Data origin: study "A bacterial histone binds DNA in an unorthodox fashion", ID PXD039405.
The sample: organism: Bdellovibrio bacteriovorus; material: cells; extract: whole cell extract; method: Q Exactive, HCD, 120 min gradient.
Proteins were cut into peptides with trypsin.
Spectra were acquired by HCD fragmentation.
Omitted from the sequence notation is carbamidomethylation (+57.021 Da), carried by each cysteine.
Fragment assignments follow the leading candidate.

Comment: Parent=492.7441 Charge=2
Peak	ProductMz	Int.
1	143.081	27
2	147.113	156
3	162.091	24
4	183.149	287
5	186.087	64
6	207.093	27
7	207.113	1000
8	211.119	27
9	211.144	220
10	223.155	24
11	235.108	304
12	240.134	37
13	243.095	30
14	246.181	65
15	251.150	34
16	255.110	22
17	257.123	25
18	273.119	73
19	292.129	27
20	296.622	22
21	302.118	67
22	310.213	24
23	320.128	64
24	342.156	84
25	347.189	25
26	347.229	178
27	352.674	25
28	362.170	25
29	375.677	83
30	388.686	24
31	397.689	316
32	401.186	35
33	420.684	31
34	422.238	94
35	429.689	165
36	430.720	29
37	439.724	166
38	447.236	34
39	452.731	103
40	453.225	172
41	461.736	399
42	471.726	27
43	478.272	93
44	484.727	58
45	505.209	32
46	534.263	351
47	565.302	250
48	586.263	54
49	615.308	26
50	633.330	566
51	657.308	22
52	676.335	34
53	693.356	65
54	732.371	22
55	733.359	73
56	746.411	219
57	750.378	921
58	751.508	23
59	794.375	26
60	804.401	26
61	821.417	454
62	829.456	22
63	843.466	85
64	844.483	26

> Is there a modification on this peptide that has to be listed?
No reportable modification.

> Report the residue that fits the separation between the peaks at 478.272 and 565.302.
The gap equals 87.030 and corresponds to serine (S), which has a residue mass of 87.032.

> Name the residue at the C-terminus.
Residue: lysine (K).

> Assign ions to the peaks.
y1 = 147.11 | y2 = 246.18 | y3 = 347.23 | y4 = 478.27 | y5 = 565.30 | y6 = 693.36 | y7 = 750.38 | y8 = 821.42 | b2 = 235.11 | b3 = 292.13 | y6-NH3 = 676.34 | y7-H2O = 732.37 | y7-NH3 = 733.36 | a2 = 207.11 | internal GQ = 186.09 | internal GQS-H2O = 255.11 | internal AGQ = 257.12 | internal GQS = 273.12 | internal SMT-H2O = 302.12 | internal SMT = 320.13

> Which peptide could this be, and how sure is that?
{"YAGQSMTVK": "99%"}
Further peaks fit a co-eluting peptide: AAPLVSGNTR, 2+, precursor 493.27. Ions: b2 = 143.08 | b3 = 240.13 | y5 = 534.26 | y6 = 633.33 | y7 = 746.41 | y8 = 843.47